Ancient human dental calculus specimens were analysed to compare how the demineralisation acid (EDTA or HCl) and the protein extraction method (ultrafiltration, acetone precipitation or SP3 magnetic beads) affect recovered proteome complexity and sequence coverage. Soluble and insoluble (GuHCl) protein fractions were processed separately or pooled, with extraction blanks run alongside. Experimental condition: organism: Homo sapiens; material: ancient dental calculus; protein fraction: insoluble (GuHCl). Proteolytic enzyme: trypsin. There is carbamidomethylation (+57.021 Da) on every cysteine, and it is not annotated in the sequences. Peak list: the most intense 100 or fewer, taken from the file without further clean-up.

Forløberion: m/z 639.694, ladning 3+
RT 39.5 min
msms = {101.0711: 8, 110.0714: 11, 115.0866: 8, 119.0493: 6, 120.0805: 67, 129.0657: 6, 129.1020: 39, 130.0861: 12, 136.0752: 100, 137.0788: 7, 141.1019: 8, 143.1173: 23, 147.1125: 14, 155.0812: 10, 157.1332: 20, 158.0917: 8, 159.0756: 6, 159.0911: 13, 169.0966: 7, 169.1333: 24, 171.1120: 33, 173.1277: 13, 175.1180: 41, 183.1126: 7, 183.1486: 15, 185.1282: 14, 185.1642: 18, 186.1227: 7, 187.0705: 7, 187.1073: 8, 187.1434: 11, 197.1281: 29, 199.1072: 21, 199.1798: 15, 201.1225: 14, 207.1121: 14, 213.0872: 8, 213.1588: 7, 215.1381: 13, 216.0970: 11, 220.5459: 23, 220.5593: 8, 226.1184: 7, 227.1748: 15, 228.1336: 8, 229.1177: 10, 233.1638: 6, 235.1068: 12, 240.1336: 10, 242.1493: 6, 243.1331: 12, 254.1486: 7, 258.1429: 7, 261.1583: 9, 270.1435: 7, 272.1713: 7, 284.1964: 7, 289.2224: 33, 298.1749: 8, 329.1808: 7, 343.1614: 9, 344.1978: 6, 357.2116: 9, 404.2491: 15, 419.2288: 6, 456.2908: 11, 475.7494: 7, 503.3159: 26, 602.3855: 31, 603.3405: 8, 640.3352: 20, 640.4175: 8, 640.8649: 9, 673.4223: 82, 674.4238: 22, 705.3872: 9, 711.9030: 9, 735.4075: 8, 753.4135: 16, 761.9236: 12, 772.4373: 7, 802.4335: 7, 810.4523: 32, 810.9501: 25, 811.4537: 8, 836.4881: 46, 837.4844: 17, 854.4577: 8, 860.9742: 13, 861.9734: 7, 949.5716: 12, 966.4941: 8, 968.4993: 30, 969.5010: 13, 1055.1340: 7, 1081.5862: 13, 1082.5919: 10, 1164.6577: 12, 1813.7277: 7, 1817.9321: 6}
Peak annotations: 129.1020 y1-H2O, 130.0861 y1-NH3, 136.0752 imm. Y, 137.0788 imm. Y iso1, 143.1173 internal AV-CO, 147.1125 y1, 159.0756 internal TG, 169.1333 a2, 171.1120 internal AV, 173.1277 internal SL-CO, 183.1126 internal SL-H2O, 187.1434 internal LT-CO, 197.1281 b2, 199.1072 internal PT, 201.1225 internal SL, 207.1121 internal YA-CO, 215.1381 internal LT, 216.0970 internal TN, 228.1336 internal NL, 235.1068 internal YA, 258.1429 internal DK[Methyl], 289.2224 y2, 298.1749 b3, 329.1808 internal LTN, 343.1614 internal PTGS, 357.2116 internal VDK[Methyl], 404.2491 y3, 503.3159 y4, 602.3855 y5, 673.4223 y6, 674.4238 y6 iso1, 735.4075 b8-H2O, 753.4135 b8, 761.9236 y14++, 810.4523 y15++, 810.9501 y15++ iso1, 811.4537 y15++ iso2, 836.4881 y7, 837.4844 y7 iso1, 854.4577 b9, 860.9742 y16++, 949.5716 y8, 968.4993 b10, 969.5010 b10 iso1, 1081.5862 b11, 1082.5919 b11 iso1, 1164.6577 y10
Candidate: VPTPTGSLTNLYAVVDK[Methyl]K 90%
Modifications: methylation on K17 | Explained intensity: 61% | Cleavages seen: 13 of 17 | Residues whose order the peaks leave open: V1-P2, T5-L8